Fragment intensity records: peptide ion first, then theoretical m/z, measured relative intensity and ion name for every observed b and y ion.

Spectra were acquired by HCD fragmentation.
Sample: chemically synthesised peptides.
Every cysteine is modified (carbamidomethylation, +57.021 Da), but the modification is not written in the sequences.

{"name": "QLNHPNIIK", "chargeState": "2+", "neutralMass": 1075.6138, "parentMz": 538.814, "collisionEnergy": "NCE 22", "msms": [
  {"mz": 147.113, "rel_int": 62, "ann": "y1"},
  {"mz": 242.150, "rel_int": 35, "ann": "b2"},
  {"mz": 260.197, "rel_int": 32, "ann": "y2"},
  {"mz": 356.193, "rel_int": 10, "ann": "b3"},
  {"mz": 361.221, "rel_int": 7, "ann": "y6 2+"},
  {"mz": 373.281, "rel_int": 5, "ann": "y3"},
  {"mz": 409.219, "rel_int": 23, "ann": "b7 2+"},
  {"mz": 418.243, "rel_int": 26, "ann": "y7 2+"},
  {"mz": 465.761, "rel_int": 8, "ann": "b8 2+"},
  {"mz": 474.785, "rel_int": 12, "ann": "y8 2+"},
  {"mz": 493.252, "rel_int": 24, "ann": "b4"},
  {"mz": 584.377, "rel_int": 100, "ann": "y5"},
  {"mz": 704.347, "rel_int": 5, "ann": "b6"},
  {"mz": 721.436, "rel_int": 30, "ann": "y6"},
  {"mz": 817.432, "rel_int": 37, "ann": "b7"},
  {"mz": 835.478, "rel_int": 62, "ann": "y7"},
  {"mz": 930.516, "rel_int": 47, "ann": "b8"},
  {"mz": 948.562, "rel_int": 7, "ann": "y8"}
]}

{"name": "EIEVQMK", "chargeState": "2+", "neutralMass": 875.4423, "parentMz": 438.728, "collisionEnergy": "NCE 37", "msms": [
  {"mz": 147.113, "rel_int": 100, "ann": "y1"},
  {"mz": 243.134, "rel_int": 10, "ann": "b2"},
  {"mz": 278.153, "rel_int": 65, "ann": "y2"},
  {"mz": 406.212, "rel_int": 18, "ann": "y3"},
  {"mz": 505.280, "rel_int": 27, "ann": "y4"},
  {"mz": 634.323, "rel_int": 31, "ann": "y5"}
]}

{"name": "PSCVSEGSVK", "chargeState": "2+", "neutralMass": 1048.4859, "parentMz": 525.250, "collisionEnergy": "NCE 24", "msms": [
  {"mz": 147.113, "rel_int": 26, "ann": "y1"},
  {"mz": 185.092, "rel_int": 55, "ann": "b2"},
  {"mz": 345.123, "rel_int": 25, "ann": "b3"},
  {"mz": 390.235, "rel_int": 16, "ann": "y4"},
  {"mz": 433.208, "rel_int": 16, "ann": "y8 2+"},
  {"mz": 444.191, "rel_int": 28, "ann": "b4"},
  {"mz": 476.724, "rel_int": 10, "ann": "y9 2+"},
  {"mz": 606.309, "rel_int": 61, "ann": "y6"},
  {"mz": 705.378, "rel_int": 43, "ann": "y7"},
  {"mz": 865.408, "rel_int": 89, "ann": "y8"},
  {"mz": 952.440, "rel_int": 100, "ann": "y9"}
]}

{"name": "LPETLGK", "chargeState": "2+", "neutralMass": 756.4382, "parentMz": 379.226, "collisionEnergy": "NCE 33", "msms": [
  {"mz": 147.113, "rel_int": 10, "ann": "y1"},
  {"mz": 204.134, "rel_int": 32, "ann": "y2"},
  {"mz": 211.144, "rel_int": 4, "ann": "b2"},
  {"mz": 317.218, "rel_int": 18, "ann": "y3"},
  {"mz": 322.684, "rel_int": 100, "ann": "y6 2+"},
  {"mz": 340.187, "rel_int": 1, "ann": "b3"},
  {"mz": 418.266, "rel_int": 37, "ann": "y4"},
  {"mz": 441.234, "rel_int": 7, "ann": "b4"},
  {"mz": 547.309, "rel_int": 38, "ann": "y5"},
  {"mz": 644.361, "rel_int": 52, "ann": "y6"}
]}